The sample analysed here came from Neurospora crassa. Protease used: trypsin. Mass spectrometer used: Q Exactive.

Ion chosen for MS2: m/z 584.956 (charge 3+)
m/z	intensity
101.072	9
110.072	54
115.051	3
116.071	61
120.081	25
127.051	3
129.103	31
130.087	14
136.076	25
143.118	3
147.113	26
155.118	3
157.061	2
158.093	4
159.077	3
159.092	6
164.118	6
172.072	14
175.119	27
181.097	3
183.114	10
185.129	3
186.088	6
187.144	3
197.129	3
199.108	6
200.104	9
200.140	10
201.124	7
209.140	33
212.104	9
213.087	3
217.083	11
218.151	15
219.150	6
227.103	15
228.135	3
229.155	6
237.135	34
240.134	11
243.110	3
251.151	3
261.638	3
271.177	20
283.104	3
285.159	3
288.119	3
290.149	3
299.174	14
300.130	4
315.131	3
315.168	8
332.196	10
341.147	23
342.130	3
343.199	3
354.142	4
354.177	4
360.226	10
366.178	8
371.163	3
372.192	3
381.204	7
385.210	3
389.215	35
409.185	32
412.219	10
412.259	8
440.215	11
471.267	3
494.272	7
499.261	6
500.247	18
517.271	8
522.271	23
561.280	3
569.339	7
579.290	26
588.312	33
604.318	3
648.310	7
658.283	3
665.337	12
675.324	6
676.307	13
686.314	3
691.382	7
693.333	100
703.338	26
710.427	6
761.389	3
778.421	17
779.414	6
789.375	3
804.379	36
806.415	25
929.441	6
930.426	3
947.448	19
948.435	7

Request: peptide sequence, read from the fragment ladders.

Precursor record: m/z 584.956 | charge 3+ | neutral mass 1751.846 Da.

From a start of water plus a proton (19.018), the y ions read from the C-terminal end:
y1 147.113: +128.095 = K
y2 218.151: +71.038 = A
y3 332.196: +114.045 = N
y4 389.215: +57.019 = G
y5 517.271: +128.056 = Q
y6 588.312: +71.041 = A
y7 703.338: +115.026 = D
y8 804.379: +101.041 = T
y9 947.448: +143.069 = E(+14.02)
From the last y ion to the whole peptide (MH+): 805.41 = a gap, left open

b series (read from the N-terminus; start 1.007, a proton):
b2 237.135: +236.128 = a mass that would fit H + V
b4 409.185: +172.050 = a mass that would fit D + G
b5 522.271: +113.086 = L/I
b6 579.290: +57.019 = G
b7 693.333: +114.043 = N
b8 806.415: +113.082 = L/I

That gives [gap 236.128][gap 172.050]LGNLE(me)TDAQGNAK; these steps do not settle the rest. I and L are not distinguished.

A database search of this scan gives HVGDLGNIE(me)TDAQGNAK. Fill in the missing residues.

236.128: HV, 236.127 by calculation
172.050: GD, 172.048 by calculation
The whole peptide comes to 1751.844 Da, against 1751.846 measured.

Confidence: probable
Assignments: 101.07 is imm. Q, 110.07 is imm. H, 129.10 is y1-H2O+, 130.09 is y1-NH3+, 147.11 is y1+, 158.09 is internal-QG-CO, 172.07 is internal-GN, 186.09 is internal-QG, 200.10 is internal-AQ, 200.14 is y2-H2O+, 201.12 is y2-NH3+, 209.14 is a2+, 217.08 is internal-TD, 218.15 is y2+, 228.14 is internal-NI, 237.14 is b2+, 243.11 is internal-GNA, 261.64 is b5++, 285.16 is internal-LGN, 288.12 is internal-TDA, 290.15 is b6++, 300.13 is internal-QGN, 315.13 is internal-DAQ, 315.17 is y3-NH3+, 332.20 is y3+, 372.19 is y4-NH3+, 385.21 is internal-VGDL, 389.22 is y4+, 409.19 is b4+, 494.27 is a5+, 500.25 is y5-NH3+, 517.27 is y5+, 522.27 is b5+, 561.28 is b6-H2O+, 579.29 is b6+, 588.31 is y6+, 665.34 is a7+, 675.32 is b7-H2O+, 676.31 is b7-NH3+, 686.31 is y7-NH3+, 693.33 is b7+, 703.34 is y7+, 778.42 is a8+, 804.38 is y8+, 806.42 is b8+, 929.44 is y9-H2O+, 930.43 is y9-NH3+, 947.45 is y9+